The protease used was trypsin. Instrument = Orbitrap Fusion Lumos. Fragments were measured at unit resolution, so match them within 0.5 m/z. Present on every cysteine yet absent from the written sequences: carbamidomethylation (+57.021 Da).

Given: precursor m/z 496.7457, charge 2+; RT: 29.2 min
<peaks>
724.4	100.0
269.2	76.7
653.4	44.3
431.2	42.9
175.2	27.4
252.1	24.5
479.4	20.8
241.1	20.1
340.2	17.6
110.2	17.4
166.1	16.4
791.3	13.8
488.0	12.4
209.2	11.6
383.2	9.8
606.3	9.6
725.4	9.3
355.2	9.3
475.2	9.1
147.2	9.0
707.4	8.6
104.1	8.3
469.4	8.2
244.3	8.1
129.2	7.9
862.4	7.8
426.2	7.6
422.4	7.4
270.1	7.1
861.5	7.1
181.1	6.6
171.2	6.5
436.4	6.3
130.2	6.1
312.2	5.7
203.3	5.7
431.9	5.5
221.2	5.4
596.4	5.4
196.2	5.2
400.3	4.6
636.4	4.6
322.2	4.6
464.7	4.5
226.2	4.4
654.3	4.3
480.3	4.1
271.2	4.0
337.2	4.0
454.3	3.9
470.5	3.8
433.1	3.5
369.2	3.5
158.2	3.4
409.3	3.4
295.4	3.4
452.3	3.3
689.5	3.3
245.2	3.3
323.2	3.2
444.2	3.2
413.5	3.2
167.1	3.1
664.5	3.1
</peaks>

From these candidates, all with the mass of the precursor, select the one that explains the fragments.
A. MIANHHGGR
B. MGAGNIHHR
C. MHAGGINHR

The peptide is MHAGGINHR (C). For the b and y ions, the match counts are 6 for A, 5 for B and 12 for C.

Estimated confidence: 0.99
Fragment matches:
y1 175.2
y3 426.2
y5 596.4
y6 653.4
y7 724.4
y8 861.5
y8^2 431.2
b2 269.2
b3 340.2
b5 454.3
y1-NH3 158.2
y6-NH3 636.4
y7-NH3 707.4
b2-NH3 252.1
b3-H2O 322.2
a2 241.1
a4 369.2
precursor-H2O^2 488.0
imm H 110.2
y6+i 654.3
y7+i 725.4